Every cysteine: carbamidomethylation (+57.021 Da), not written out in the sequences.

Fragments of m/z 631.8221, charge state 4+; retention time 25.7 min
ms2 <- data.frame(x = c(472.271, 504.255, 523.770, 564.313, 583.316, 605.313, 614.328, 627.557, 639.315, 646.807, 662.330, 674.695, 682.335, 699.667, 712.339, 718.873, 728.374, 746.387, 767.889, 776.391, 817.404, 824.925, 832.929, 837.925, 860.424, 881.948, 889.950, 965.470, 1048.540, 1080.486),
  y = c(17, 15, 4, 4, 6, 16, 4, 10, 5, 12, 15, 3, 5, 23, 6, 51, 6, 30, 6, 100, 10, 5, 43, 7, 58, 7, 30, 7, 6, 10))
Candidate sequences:
* ARFEELNIDLFRKCMEPVEK, very likely
PTMs: only the fixed ones
Calculated mass: 2523.2614 Da
Precursor error: -0.8 ppm
Bond coverage: 7 of 19
Protein: Heat shock 70 kDa protein 3 (HSP70-3, O65719)
Observed mass: 2523.259 Da
Peak identities:
776.39 y12²⁺
860.42 b7
718.87 y11²⁺
832.93 y13²⁺
746.39 b6
889.95 y14²⁺
472.27 y4
662.33 y10²⁺
504.26 b4
627.56 precursor-NH3⁴⁺
728.37 b6-H2O
583.32 y5-H2O

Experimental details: Sample organism: Arabidopsis thaliana. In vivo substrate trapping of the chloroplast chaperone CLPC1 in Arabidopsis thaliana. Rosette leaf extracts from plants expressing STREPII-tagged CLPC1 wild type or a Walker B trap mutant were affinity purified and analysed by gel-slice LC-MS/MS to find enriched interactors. The proteins had been digested by trypsin. Spectra were acquired on Q Exactive.